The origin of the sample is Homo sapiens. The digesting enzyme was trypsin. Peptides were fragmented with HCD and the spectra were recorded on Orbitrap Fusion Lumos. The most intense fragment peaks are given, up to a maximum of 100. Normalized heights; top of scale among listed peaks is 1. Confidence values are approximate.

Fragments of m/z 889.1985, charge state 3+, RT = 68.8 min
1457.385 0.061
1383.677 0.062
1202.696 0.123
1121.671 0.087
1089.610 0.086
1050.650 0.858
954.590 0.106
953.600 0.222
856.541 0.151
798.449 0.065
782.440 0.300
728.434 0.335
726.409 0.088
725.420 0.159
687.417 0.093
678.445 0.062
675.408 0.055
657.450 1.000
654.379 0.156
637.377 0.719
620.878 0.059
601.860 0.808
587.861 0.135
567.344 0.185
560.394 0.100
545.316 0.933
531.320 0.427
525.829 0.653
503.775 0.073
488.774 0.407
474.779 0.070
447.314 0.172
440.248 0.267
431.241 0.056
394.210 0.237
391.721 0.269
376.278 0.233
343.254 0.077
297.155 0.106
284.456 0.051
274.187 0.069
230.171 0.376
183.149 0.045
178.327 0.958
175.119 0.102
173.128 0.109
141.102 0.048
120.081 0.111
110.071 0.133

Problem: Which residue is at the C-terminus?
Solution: K, that is, lysine.

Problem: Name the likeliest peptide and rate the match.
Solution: [+229.1629]-SLHSAGPPLLAVTAAPPAQPLAK[+229.1629] (firm, 99%)

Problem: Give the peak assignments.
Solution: 110.071 immonium H, 230.171 intact tag, 297.155 internal PAQ, 376.278 y1, 391.721 b6²⁺, 394.210 internal PPAQ, 431.241 b7-H2O²⁺, 440.248 b7²⁺, 447.314 y2, 488.774 b8²⁺, 525.829 y8²⁺, 545.316 b9²⁺, 560.394 y3, 567.344 b3, 601.860 b10²⁺, 637.377 b11²⁺, 654.379 b4, 657.450 y4, 725.420 b5, 728.434 b13-H2O²⁺, 782.440 b6, 856.541 y6, 953.600 y7, 1050.650 y8, 1089.610 b9, 1202.696 b10

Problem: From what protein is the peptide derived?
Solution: Bromodomain-containing protein 2 (BRD2, P25440), residues 253 to 275.

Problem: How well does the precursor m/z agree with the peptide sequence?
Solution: From the calculated m/z, 889.1984, an error of +0.2 ppm follows.